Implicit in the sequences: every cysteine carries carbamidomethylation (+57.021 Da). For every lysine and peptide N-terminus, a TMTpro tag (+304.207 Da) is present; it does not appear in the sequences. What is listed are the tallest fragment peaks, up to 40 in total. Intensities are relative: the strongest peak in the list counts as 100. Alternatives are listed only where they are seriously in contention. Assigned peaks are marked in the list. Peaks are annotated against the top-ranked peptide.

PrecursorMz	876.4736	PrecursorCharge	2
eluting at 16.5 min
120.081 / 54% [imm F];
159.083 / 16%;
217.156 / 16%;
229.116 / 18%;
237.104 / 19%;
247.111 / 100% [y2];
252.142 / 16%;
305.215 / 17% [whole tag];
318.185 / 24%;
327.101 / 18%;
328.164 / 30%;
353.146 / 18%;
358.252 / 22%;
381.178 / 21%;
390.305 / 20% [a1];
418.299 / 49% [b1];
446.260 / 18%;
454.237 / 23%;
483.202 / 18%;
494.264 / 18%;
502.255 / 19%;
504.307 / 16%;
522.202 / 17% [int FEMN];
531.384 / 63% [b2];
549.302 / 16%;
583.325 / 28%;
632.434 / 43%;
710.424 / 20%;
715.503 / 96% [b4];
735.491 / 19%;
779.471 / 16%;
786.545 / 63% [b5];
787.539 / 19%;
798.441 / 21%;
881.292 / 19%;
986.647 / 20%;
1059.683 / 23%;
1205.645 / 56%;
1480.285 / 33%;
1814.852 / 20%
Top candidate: ILALAPTFEMNPM
Confidence in the match: leaning

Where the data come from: Biological source: Homo sapiens. Enzymatic digestion was performed using trypsin. These are HCD spectra acquired on Orbitrap Astral.